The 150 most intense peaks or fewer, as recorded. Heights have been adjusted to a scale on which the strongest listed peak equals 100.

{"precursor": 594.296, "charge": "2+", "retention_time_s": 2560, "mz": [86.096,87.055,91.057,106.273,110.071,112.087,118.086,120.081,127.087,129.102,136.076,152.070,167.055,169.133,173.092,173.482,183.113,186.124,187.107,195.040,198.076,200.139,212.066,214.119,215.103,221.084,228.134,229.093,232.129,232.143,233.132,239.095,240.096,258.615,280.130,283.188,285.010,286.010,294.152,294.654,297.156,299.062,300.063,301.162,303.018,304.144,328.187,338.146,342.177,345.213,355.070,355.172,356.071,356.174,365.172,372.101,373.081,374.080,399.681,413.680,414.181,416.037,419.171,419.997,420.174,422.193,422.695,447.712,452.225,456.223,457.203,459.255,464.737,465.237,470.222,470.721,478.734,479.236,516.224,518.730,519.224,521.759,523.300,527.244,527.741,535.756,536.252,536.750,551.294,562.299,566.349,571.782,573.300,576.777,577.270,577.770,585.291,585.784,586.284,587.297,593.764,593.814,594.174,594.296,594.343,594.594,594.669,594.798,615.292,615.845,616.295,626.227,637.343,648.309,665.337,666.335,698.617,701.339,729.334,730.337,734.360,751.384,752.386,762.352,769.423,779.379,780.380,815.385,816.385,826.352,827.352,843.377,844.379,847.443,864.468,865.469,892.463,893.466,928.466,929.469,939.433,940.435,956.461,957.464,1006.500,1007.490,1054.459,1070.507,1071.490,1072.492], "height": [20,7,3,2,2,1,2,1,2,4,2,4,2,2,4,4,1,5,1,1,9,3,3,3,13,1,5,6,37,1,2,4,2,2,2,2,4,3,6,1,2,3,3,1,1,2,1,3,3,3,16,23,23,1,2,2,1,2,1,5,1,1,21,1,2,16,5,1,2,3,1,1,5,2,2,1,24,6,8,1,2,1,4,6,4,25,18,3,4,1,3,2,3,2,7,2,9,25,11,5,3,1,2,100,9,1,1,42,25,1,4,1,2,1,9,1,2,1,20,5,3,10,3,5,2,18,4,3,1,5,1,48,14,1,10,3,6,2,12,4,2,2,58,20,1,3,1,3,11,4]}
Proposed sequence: RM[Oxidation]DPVNNINV
Probability: 0.99
Alternatives: nothing close
Modified residues: oxidation on M2
Formula: C48H82N16O17S
Calculated mass: 1186.5765 Da
Explained intensity: 68%
Protein match: Lipopolysaccharide-responsive and beige-like anchor protein (LRBA, P50851)
Residues: 238-247
Organism: Homo sapiens
Observed mass: 1186.577 Da
Peaks accounted for: 86.096 immonium L/I, 87.055 immonium N, 112.087 immonium R-NH3, 118.086 y1, 200.139 int. NI-CO, 214.119 y2-H2O, 215.103 y2-NH3, 228.134 int. NI, 229.093 int. NN, 232.129 y2, 233.132 y2 isotope, 304.144 b2, 328.187 y3-NH3, 342.177 int. NNI, 345.213 y3, 355.172 b3-CH4SO, 356.174 b3-CH4SO isotope, 365.172 b6(2+), 413.680 b7-NH3(2+), 414.181 b7-NH3(2+) isotope, 419.171 b3, 420.174 b3 isotope, 422.193 b7(2+), 422.695 b7(2+) isotope, 452.225 b4-CH4SO, 456.223 int. NNIN, 459.255 y4, 470.222 b8-NH3(2+), 470.721 b8-NH3(2+) isotope, 478.734 b8(2+), 479.236 b8(2+) isotope, 516.224 b4, 527.244 b9-NH3(2+), 527.741 b9-NH3(2+) isotope, 535.756 b9(2+), 551.294 b5-CH4SO, 562.299 p-CH4SO(2+), 573.300 y5, 585.291 p-H2O(2+), 585.784 p-NH3(2+), 586.284 p-NH3(2+) isotope, 587.297 a5, 594.296 p(2+), 615.292 b5, 616.295 b5 isotope, 665.337 b6-CH4SO, 666.335 b6-CH4SO isotope, 701.339 a6, 729.334 b6, 730.337 b6 isotope, 769.423 y7, 779.379 b7-CH4SO, 780.380 b7-CH4SO isotope, 815.385 a7, 816.385 a7 isotope, 826.352 b7-NH3, 827.352 b7-NH3 isotope, 843.377 b7, 844.379 b7 isotope, 892.463 b8-CH4SO, 893.466 b8-CH4SO isotope, 928.466 a8, 929.469 a8 isotope, 939.433 b8-NH3, 940.435 b8-NH3 isotope, 956.461 b8, 957.464 b8 isotope, 1006.500 b9-CH4SO, 1070.507 b9

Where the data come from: The sample originates from Homo sapiens. The peptides under study were measured in the absence of a protease digestion step. For these measurements the instrument was Orbitrap Fusion and fragmentation was done by HCD.